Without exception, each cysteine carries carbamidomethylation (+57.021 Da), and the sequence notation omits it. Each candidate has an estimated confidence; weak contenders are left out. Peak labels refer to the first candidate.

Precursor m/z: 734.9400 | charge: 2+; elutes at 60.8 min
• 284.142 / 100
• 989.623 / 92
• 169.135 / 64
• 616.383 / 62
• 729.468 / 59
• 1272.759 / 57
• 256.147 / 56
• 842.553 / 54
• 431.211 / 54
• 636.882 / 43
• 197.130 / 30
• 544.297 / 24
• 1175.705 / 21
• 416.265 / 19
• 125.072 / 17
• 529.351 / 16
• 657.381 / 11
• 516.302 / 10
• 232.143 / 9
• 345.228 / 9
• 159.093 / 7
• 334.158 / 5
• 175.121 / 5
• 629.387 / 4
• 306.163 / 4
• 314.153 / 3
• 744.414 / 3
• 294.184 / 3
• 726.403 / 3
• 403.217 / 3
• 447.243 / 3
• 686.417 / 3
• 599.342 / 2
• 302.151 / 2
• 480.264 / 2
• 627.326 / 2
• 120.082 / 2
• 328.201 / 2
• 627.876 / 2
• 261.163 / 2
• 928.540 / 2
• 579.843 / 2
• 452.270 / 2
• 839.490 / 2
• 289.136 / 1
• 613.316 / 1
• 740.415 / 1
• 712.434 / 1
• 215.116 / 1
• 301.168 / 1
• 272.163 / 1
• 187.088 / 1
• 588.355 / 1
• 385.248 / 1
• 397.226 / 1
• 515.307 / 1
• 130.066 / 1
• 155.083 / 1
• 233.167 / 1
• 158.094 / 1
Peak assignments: 175.121 = y1 | 232.143 = y2 | 345.228 = y3 | 416.265 = y4 | 529.351 = y5 | 616.383 = y6 | 729.468 = y7 | 842.553 = y8 | 989.623 = y9 | 1175.705 = y10 | 588.355 = y10^2 | 1272.759 = y11 | 636.882 = y11^2 | 686.417 = y12^2 | 197.130 = b2 | 294.184 = b3 | 480.264 = b4 | 740.415 = b6 | 158.094 = y1-NH3 | 215.116 = y2-NH3 | 328.201 = y3-NH3 | 579.843 = y10-NH3^2 | 627.876 = y11-H2O^2 | 169.135 = a2 | 452.270 = a4 | 233.167 = internal FL-CO | 256.147 = internal PW-CO | 261.163 = internal FL | 272.163 = internal SLA | 284.142 = internal PW | 306.163 = internal WF-CO | 334.158 = internal WF | 385.248 = internal LSLA | 431.211 = internal PWF | 447.243 = internal WFL | 544.297 = internal PWFL | 657.381 = internal PWFLL | 744.414 = internal PWFLLS | 120.082 = imm. F | 159.093 = imm. W
What it could be:
1) PVPWFLLSLALGR: 0.99
Modified residues: none
Elemental formula: C73H113N17O15
Matched intensity: 93%
Protein match: Interleukin-17 receptor C (IL17RC, Q8NAC3)
Location: 2-14
Order not shown by the fragments: none

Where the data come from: Origin (species): Homo sapiens. Protein digestion was performed with trypsin. Which fragmentation method? HCD.